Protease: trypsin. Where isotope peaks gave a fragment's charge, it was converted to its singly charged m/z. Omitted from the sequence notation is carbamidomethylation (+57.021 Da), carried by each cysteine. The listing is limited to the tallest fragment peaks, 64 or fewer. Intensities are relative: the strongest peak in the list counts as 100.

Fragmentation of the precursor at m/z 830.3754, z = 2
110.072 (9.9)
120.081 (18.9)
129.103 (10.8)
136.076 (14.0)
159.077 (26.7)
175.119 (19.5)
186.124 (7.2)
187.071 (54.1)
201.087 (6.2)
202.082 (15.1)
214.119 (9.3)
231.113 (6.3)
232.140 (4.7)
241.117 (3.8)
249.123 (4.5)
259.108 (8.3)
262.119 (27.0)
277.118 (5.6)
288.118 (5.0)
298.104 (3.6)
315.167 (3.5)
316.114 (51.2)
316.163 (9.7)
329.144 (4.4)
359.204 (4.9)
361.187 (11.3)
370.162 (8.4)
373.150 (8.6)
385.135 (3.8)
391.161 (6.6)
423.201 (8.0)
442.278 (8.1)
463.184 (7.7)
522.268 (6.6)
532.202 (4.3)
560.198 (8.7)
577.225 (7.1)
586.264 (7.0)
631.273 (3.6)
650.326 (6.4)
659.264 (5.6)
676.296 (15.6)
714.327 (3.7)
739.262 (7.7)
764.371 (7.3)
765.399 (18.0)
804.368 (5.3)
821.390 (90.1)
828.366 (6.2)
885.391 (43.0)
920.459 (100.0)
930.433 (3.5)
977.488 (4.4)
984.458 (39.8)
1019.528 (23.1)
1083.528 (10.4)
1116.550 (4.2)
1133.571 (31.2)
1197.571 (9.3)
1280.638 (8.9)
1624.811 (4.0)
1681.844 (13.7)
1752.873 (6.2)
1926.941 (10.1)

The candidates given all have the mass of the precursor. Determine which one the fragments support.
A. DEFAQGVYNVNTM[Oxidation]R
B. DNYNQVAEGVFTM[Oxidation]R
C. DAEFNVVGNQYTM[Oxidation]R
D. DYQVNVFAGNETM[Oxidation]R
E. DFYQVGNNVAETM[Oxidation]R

Selected: C, DAEFNVVGNQYTM[Oxidation]R.

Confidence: firm
Peak identities: 175.12: y1, 423.20: y3, 586.26: y4, 714.33: y5, 828.37: y6, 885.39: y7, 984.46: y8, 1083.53: y9, 1197.57: y10, 187.07: b2, 316.11: b3, 463.18: b4, 577.23: b5, 676.30: b6, 359.20: y3-CH4SO, 522.27: y4-CH4SO, 650.33: y5-CH4SO, 764.37: y6-CH4SO, 821.39: y7-CH4SO, 920.46: y8-CH4SO, 1019.53: y9-CH4SO, 1133.57: y10-CH4SO, 1280.64: y11-CH4SO, 298.10: b3-H2O, 560.20: b5-NH3, 659.26: b6-NH3, 159.08: a2, 288.12: a3, 186.12: NV-CO internal, 201.09: AE internal, 214.12: NV internal, 249.12: EF-CO internal, 259.11: EF-H2O internal, 262.12: FN internal, 277.12: EF internal, 361.19: FNV internal, 373.15: EFN-H2O internal, 391.16: EFN internal, 120.08: Imm-F, 136.08: Imm-Y